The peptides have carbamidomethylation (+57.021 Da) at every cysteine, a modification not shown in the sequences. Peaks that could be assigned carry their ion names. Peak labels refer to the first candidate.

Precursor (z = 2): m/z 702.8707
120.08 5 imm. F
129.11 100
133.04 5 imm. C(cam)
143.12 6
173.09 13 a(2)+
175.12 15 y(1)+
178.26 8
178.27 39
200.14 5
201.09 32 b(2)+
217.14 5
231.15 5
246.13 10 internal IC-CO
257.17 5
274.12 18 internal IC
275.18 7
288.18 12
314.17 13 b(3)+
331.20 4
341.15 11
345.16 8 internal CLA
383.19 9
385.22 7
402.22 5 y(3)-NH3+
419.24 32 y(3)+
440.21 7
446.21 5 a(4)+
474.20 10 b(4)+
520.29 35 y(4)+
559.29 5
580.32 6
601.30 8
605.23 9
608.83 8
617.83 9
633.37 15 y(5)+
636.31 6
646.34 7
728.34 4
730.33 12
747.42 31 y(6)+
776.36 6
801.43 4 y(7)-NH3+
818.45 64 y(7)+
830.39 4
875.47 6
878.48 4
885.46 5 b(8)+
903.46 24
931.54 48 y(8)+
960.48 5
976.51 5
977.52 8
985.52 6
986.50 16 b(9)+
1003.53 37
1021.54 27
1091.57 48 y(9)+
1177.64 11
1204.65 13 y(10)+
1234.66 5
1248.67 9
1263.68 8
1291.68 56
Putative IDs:
  AEICLANITPFR (prob. 0.99)
Calculated mass: 1403.7231 Da; Precursor error: +2.7 ppm; Backbone bonds with an ion: 9 of 11; Protein: Nucleoside 2-deoxyribosyltransferase protein (RHE_CH01713, Q2K9H8); Order taken from the database: A1-E2, P10-F11

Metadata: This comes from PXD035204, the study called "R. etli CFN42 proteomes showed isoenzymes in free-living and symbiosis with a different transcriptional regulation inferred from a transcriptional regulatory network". Sample origin: Rhizobium etli CFN 42. Conditions of this sample: strain: CFN42; material: free-living cells; setting: free-living culture; time: 6 h growth; medium: minimal medium with ammonium chloride and succinate. The proteins had been digested by trypsin. MS2 spectra: HCD, acquired on LTQ.